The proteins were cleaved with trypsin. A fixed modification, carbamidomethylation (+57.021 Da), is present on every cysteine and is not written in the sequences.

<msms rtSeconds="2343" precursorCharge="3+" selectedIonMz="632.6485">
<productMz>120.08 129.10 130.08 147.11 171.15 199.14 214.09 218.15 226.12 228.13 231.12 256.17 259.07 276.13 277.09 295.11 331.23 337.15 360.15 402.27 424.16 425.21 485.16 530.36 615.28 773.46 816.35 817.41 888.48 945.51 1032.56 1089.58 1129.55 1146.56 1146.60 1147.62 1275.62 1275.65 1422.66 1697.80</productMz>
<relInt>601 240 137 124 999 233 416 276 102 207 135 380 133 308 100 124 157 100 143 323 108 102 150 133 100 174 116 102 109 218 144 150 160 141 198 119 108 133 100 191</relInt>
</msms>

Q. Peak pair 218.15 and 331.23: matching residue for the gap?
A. Taking the difference yields 113.08, in agreement with leucine or isoleucine (L/I), residue mass 113.08.

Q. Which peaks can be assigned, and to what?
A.
147.11 y1 +K
218.15 y2 +A
331.23 y3 +L
402.27 y4 +A
530.36 y5 +K
773.46 y7 +EN
888.48 y8 +D
945.51 y9 +G
1146.56 y12 +GGS
1275.62 y13 +E
1422.66 y14 +M[Oxidation]
1697.80 y17 +GAF
199.14 b2 +VV
256.17 b3 +G
1129.55 y12-17
171.15 a2
259.07 internal-M[Oxidation]E-18
276.13 internal-GAF
277.09 internal-M[Oxidation]E
295.11 internal-FM[Oxidation]

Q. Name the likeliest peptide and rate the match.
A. VVGAFM[Oxidation]EGGSGDENKALAK
Conf.: high, 99%

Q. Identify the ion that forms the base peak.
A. For m/z 171.15, the assignment is a2: the first 2 residues (VV), charge 1+, minus CO.

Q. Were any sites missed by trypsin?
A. Number missed: 1, directly after K15.